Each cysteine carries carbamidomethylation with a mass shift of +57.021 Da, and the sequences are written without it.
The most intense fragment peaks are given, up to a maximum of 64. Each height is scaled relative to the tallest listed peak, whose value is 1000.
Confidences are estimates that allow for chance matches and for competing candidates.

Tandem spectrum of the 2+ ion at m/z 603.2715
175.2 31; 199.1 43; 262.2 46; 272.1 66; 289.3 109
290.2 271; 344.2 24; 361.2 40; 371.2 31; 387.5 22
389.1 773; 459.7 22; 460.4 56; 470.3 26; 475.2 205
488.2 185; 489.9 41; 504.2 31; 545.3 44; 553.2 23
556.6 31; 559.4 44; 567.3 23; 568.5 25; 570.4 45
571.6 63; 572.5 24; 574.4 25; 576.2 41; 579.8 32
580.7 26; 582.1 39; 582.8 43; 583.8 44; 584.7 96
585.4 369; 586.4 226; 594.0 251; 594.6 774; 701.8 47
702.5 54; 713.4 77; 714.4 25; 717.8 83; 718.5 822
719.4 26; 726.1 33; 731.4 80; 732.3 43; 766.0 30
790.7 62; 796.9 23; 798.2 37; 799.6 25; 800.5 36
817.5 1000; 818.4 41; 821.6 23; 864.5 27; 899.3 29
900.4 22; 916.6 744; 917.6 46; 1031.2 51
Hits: {"CEVVDQWNR": 0.99}
Formula: C50H76N16O17S
Monoisotopic mass: 1204.5295 Da
Mass error: -0.9 ppm
Intensity explained: 74%
Neutral mass: 1204.528 Da
Order not fixed by the main ion series: C1-E2, D5-Q6
Ion assignments: 175.2: y1; 262.2: a2; 289.3: y2; 290.2: b2; 361.2: a3; 371.2: b3-H2O; 389.1: b3; 470.3: b4-H2O; 475.2: y3; 488.2: b4; 585.4: b5-H2O; 594.6: precursor-H2O^2; 713.4: b6-H2O; 718.5: y5; 719.4: y5 M+1; 731.4: b6; 732.3: b6 M+1; 800.5: y6-NH3; 817.5: y6; 818.4: y6 M+1; 916.6: y7

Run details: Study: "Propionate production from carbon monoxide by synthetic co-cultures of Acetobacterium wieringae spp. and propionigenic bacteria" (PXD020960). Species in the dataset: Acetobacterium wieringae and Anaerotignum neopropionicum DSM 3847. The study asks how a synthetic co-culture of the carboxydotrophic acetogen Acetobacterium wieringae strain JM and the propionigenic Anaerotignum neopropionicum converts carbon monoxide into propionate. Co-cultures grown on CO with acetate were sampled for proteomics at the acetogenic phase (day 4) and at later propionigenic phases (days 11 and 15); gel lanes were cut into slices and measured separately. Experimental condition: strain: Acetobacterium wieringae strain JM + Anaerotignum neopropionicum DSM 3847; material: cell pellet; treatment: carbon monoxide with 20 mM acetate; medium: basal medium with 1 mM formate, 0.1 g/L yeast extract, 20 mM acetate, CO/N2/CO2 (50:30:20) headspace; time: day 15; extract: SDS lysate, in-gel trypsin digest; fraction: gel slice 2. The protease here was trypsin. Run on LTQ Orbitrap, fragmented with CID. Low-resolution MS/MS; allow 0.5 m/z on fragment masses.